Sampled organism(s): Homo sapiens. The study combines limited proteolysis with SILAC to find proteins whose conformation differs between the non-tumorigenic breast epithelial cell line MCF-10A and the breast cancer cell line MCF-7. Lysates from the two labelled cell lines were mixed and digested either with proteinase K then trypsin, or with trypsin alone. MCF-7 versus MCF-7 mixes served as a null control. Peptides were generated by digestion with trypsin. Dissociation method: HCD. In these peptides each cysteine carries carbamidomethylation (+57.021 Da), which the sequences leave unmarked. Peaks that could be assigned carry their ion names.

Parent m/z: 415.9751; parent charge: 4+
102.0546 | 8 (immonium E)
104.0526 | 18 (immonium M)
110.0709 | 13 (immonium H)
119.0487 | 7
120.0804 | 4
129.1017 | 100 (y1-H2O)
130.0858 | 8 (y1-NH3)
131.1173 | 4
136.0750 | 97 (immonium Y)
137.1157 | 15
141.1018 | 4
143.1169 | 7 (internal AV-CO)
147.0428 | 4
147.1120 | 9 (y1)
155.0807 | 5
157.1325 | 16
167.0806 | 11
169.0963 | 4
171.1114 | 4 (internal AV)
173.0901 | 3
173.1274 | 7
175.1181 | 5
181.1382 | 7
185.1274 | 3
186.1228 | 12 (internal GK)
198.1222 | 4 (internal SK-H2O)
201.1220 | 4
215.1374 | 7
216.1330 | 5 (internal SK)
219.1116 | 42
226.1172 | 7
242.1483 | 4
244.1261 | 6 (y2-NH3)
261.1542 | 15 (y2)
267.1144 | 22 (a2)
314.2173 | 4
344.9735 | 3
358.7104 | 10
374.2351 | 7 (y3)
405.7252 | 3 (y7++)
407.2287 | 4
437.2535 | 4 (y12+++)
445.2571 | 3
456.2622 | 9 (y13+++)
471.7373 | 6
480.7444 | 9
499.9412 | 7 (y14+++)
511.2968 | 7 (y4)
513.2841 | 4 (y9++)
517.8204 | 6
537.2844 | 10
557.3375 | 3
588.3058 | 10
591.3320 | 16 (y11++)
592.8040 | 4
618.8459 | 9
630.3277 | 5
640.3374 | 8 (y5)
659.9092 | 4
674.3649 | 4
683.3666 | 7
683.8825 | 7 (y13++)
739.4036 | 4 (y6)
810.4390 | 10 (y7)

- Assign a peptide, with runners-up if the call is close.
  YMGKGVSKAVEHINK - 0.99

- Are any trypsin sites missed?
  The sequence shows 2: after K4 and K8.

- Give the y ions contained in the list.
  y1, y2, y3, y4, y5, y6, y7, y9, y11, y12, y13 and y14.